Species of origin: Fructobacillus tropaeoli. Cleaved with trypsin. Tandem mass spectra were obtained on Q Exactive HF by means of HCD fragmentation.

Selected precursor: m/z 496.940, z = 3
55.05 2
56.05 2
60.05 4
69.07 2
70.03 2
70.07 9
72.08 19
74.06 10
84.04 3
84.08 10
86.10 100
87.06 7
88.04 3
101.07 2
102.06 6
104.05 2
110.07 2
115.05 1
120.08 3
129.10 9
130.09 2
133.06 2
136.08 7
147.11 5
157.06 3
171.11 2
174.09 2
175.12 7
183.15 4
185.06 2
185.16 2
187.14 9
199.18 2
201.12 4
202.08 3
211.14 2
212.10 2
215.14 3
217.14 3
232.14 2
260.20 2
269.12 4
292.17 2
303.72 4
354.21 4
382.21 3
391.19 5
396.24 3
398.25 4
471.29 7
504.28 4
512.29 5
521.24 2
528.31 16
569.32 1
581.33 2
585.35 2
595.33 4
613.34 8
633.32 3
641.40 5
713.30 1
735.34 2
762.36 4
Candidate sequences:
  YKNDVDLLGPNLK - confident, 99%
Formula: C67H109N17O21
Calculated mass: 1487.7984 Da
Intensity explained: 64%
Bonds covered: 8 of 12
Measured neutral mass: 1487.798 Da
Order taken from the database: Y1-K2, N3-D4, V5-D6, P10-N11
Assigned peaks:
70.07 → imm P
72.08 → imm V
74.06 → y1 2+
84.08 → imm K-NH3
86.10 → imm L/I
87.06 → imm N
88.04 → imm D
129.10 → y1-H2O
130.09 → y1-NH3
136.08 → imm Y
147.11 → y1
171.11 → int LG
212.10 → int PN
260.20 → y2
269.12 → int GPN
292.17 → b2
382.21 → int LGPN
471.29 → y4
521.24 → b4
528.31 → y5
641.40 → y6
735.34 → b6